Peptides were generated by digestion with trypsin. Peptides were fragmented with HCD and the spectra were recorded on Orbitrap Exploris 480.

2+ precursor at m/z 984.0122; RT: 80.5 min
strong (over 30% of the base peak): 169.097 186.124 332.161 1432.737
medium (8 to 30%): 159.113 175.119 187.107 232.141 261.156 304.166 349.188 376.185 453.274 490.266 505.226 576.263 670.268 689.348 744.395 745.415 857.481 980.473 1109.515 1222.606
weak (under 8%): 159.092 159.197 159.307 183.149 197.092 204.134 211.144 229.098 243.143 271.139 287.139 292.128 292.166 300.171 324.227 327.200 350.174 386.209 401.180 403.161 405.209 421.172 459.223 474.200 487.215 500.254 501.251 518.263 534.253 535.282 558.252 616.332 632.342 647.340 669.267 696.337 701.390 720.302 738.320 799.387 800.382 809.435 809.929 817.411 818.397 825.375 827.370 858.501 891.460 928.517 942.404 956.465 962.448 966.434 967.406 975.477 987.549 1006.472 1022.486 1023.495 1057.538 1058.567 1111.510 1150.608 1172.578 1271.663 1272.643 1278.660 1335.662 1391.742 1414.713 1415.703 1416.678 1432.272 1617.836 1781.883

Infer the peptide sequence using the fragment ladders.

The precursor is at m/z 984.0122, its charge is 2+, and its neutral mass is 1966.010 Da.

Stepping through the y ions from the C-terminus, beginning from water plus a proton (19.018):
y2 204.134: +185.116 = a mass that would fit G + K
y3 261.156: +57.022 = G
y4 376.185: +115.029 = D
y5 505.226: +129.041 = E
y6 576.263: +71.037 = A
y7 689.348: +113.085 = L/I
y8 817.411: +128.063 = Q
y9 980.473: +163.062 = Y
y10 1109.515: +129.042 = E
y11 1222.606: +113.091 = L/I
y13 1432.737: +210.131 = a mass that would fit L/I + P
y14 1617.836: +185.099 = K(+57.02)
From: last y ion; to: whole peptide (MH+); difference: 349.18 = a gap (residues unknown)

Reading from the N-terminal end, the b series starts at a proton (1.007):
b2 187.107: +186.100 = a mass that would fit S + V
b3 350.174: +163.067 = Y
b4 535.282: +185.108 = K(+57.02)
b5 632.342: +97.060 = P
b6 745.415: +113.073 = L/I
b7 858.501: +113.086 = L/I
b8 987.549: +129.048 = E
b9 1150.608: +163.059 = Y
b10 1278.660: +128.052 = Q
b11 1391.742: +113.082 = L/I

Together the steps give <gap 186.100>YK(+57.02)PLLEYQLAEDG<gap 185.116>, with each open stretch written as its mass. Mass does not tell L from I, so L stands for either.

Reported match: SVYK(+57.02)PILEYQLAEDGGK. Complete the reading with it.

The gap of 186.100 is SV, calculated 186.100.
The gap of 185.116 is GK, calculated 185.116.
Peptide mass: 1966.005 Da (calculated).

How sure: strong
Peak assignments:
m/z 1432.737: y13+
m/z 186.124: y2-H2O+
m/z 332.161: b3-H2O+
m/z 169.097: b2-H2O+
m/z 349.188: internal-YK(+57.02)
m/z 261.156: y3+
m/z 159.113: a2+
m/z 576.263: y6+
m/z 187.107: b2+
m/z 1222.606: y11+
m/z 689.348: y7+
m/z 376.185: y4+
m/z 1109.515: y10+
m/z 505.226: y5+
m/z 980.473: y9+
m/z 453.274: internal-PILE
m/z 745.415: b6+
m/z 744.395: internal-PILEYQ
m/z 1415.703: y13-NH3+
m/z 817.411: y8+
m/z 858.501: b7+
m/z 987.549: b8+
m/z 518.263: b4-NH3+
m/z 809.435: y14++
m/z 1335.662: y12+
m/z 1414.713: y13-H2O+
m/z 350.174: b3+
m/z 204.134: y2+
m/z 183.149: internal-PI-CO
m/z 800.382: y8-NH3+
m/z 324.227: internal-PIL
m/z 616.332: internal-PILEY
m/z 292.128: internal-YQ
m/z 1278.660: b10+
m/z 1150.608: b9+
m/z 211.144: internal-PI
m/z 534.253: internal-LEYQ
m/z 487.215: y5-H2O+
m/z 1617.836: y14+
m/z 975.477: precursor-NH3++
m/z 962.448: y9-H2O+
m/z 535.282: b4+
m/z 632.342: b5+
m/z 403.161: internal-EYQ-H2O
m/z 799.387: y8-H2O+
m/z 1391.742: b11+
m/z 421.172: internal-EYQ
m/z 558.252: y6-H2O+